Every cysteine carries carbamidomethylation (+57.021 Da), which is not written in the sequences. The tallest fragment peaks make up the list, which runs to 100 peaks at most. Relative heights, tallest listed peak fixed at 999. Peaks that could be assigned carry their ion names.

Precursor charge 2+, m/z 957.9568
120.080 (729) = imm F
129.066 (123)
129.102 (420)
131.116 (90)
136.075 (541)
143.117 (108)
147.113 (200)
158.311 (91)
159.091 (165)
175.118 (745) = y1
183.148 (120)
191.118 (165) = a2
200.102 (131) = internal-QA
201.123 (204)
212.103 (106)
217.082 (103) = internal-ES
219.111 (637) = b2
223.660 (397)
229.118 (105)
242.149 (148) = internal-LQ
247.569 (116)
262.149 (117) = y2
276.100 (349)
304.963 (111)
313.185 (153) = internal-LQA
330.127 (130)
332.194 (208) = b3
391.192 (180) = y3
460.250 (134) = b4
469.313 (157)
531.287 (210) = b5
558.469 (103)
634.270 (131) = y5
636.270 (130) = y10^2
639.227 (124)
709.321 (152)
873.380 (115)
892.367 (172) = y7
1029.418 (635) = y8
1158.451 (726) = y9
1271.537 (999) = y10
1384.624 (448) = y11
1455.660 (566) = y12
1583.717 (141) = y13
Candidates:
1. AFLQAILEHEEQDESR [99%]
Monoisotopic mass: 1913.9119 Da; Mass error: -6.7 ppm; Explained intensity: 65%; Bonds covered: 12 of 15; Source protein: SWI/SNF related, matrix associated, actin dependent regulator of chromatin, subfamily a, member 4 (Smarca4, G3UX35); Location: 1050-1065; Species: Mus musculus; Precursor neutral mass: 1913.899 Da

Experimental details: The biological material was derived from Mus musculus. The sample: material: male germ cells; time: round spermatids; fraction: fraction 1. Enzyme: trypsin. These are HCD spectra acquired on Q Exactive HF.